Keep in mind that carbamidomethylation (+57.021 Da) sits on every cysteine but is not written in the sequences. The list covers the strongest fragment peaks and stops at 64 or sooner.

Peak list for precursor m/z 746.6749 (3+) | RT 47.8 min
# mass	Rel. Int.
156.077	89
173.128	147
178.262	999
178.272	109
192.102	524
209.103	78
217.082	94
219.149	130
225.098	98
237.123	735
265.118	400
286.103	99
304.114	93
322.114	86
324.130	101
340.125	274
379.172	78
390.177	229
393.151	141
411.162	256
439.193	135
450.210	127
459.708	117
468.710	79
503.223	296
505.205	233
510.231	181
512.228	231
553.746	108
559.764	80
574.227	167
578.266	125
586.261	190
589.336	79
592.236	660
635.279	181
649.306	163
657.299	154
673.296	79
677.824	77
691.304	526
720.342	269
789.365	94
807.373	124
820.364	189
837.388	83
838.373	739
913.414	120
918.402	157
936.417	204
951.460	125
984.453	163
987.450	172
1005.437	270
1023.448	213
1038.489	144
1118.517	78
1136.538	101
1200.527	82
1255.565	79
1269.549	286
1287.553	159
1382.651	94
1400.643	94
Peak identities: 390.177: y3; 505.205: y4; 592.236: y5; 691.304: y6; 838.373: y7; 951.460: y8; 1038.489: y9; 987.450: y20²⁺; 265.118: b2; 913.414: b10; 984.453: b11; 1200.527: b13; 1287.553: b14; 1400.643: b15; 574.227: y5-H2O; 673.296: y6-H2O; 820.364: y7-H2O; 789.365: y16-H2O²⁺; 1269.549: b14-H2O; 635.279: b14-H2O²⁺; 237.123: a2; 209.103: int(HA); 217.082: int(SE); 286.103: int(SES-H2O); 304.114: int(SES); 322.114: int(SN(deam)H-H2O); 324.130: int(N(deam)HA); 340.125: int(SN(deam)H); 379.172: int(PSGH); 411.162: int(SN(deam)HA); 439.193: int(VSN(deam)H); 450.210: int(PSGHA)
ID: YTPSGHAGAAASESLFVSN(deam)HAY (0.90)
Molecular formula: C99H140N26O34 | Error: +0.2 ppm | Intensity explained: 55% | Bond coverage: 10 of 21 | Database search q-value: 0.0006 | Order taken from the database: Y1-T2, P3-A10, S12-E13, H20-Y22

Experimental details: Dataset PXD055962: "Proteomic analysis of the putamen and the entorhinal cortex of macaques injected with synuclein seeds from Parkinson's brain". Experimental condition: organism: Papio (baboon). Enzyme used for proteolysis: trypsin. The spectra come from Orbitrap Fusion Lumos, and fragmentation was by HCD.